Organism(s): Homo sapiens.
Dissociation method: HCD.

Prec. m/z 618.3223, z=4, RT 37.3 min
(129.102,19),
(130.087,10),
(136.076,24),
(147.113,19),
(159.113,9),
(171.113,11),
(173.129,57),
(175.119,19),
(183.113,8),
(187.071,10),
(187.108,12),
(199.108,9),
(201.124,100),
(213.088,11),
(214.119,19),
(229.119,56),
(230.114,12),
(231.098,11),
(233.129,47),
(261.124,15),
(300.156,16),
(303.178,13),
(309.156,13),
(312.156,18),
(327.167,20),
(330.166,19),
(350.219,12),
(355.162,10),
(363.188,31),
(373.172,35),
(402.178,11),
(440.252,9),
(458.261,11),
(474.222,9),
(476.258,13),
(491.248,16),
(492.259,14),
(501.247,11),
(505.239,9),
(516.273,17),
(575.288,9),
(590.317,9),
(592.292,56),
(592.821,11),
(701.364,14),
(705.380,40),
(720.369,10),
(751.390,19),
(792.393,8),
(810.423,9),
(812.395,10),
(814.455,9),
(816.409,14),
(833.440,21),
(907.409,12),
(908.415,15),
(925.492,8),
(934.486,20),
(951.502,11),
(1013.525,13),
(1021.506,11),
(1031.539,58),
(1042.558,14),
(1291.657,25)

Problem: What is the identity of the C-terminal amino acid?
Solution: K = lysine.

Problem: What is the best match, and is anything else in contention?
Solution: VETVYTHVLHPYPTQITQSEK (99%)

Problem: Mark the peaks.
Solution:
- 147.113: y1
- 363.188: y3
- 491.248: y4
- 705.380: y6
- 833.440: y7
- 934.486: y8
- 1031.539: y9
- 516.273: y9++
- 1291.657: y11
- 229.119: b2
- 330.166: b3
- 1042.558: b9
- 590.317: b10++
- 720.369: b12++
- 129.102: y1-H2O
- 130.087: y1-NH3
- 474.222: y4-NH3
- 816.409: y7-NH3
- 1013.525: y9-H2O
- 312.156: b3-H2O
- 812.395: b7-H2O
- 810.423: b14-H2O++
- 201.124: a2
- 171.113: PT-CO internal
- 199.108: PT internal
- 213.088: ET-H2O internal
- 230.114: TQ internal
- 231.098: ET internal
- 233.129: PY-CO internal
- 261.124: PY internal
- 309.156: PTQ-H2O internal
- 327.167: PTQ internal
- 350.219: HVL internal
- 402.178: YTH internal
- 440.252: PTQI internal
- 501.247: VYTH internal
- 136.076: imm(Y)

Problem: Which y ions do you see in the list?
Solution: y1, y3, y4, y6, y7, y8, y9 and y11.

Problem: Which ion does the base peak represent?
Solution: The m/z 201.124 peak is a2, meaning the first 2 residues (VE), charge 1+, minus CO.